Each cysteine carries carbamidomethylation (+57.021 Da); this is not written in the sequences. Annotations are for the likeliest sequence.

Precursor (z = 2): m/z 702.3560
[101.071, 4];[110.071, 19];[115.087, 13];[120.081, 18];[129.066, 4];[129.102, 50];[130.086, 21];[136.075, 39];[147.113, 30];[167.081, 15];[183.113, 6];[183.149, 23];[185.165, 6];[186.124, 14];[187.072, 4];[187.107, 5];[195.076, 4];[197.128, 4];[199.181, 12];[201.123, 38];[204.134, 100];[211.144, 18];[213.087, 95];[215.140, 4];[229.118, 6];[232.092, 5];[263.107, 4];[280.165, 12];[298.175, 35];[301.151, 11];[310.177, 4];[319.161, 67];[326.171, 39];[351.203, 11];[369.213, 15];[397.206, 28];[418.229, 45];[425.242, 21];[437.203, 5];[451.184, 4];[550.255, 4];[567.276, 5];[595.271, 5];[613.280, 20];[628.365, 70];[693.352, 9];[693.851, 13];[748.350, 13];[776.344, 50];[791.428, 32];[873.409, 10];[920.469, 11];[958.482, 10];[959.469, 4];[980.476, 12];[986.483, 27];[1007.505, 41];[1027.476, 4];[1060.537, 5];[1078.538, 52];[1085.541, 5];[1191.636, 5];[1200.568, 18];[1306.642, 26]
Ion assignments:
y1 147.113
y2 204.134
y3 319.161
y4 418.229
y6 628.365
y7 791.428
y8 920.469
y9 1007.505
y10 1078.538
y11 1191.636
y12 1306.642
b2 213.087
b3 326.171
b4 397.206
b6 613.280
b7 776.344
b9 986.483
b10 1085.541
b11 1200.568
y1-H2O 129.102
y1-NH3 130.086
y2-H2O 186.124
y2-NH3 187.107
y3-H2O 301.151
y10-H2O 1060.537
b2-H2O 195.076
b6-H2O 595.271
a3 298.175
a4 369.213
a7 748.350
a9 958.482
precursor-H2O++ 693.352
internal PI-CO 183.149
internal N(deam)L-CO 201.123
internal PI 211.144
internal N(deam)L 229.118
internal PIVD 425.242
internal ASEY 451.184
immonium Y 136.075
precursor-H2O++ iso1 693.851
Interpretation: PN(deam)LASEYPIVDGK
Match probability: 0.99
Chemical formula: C63H98N14O22
Calculated monoisotopic mass: 1402.6980 Da
Intensity explained: 86%
Backbone bonds with an ion: 11 of 12
Organism: Homo sapiens
Observed mass: 1402.697 Da
Order not shown by the fragments: P8-I9

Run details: Sample: Homo sapiens. Sample details: method: Q Exactive, LC-MS/MS. Enzyme: trypsin. Fragmentation: HCD.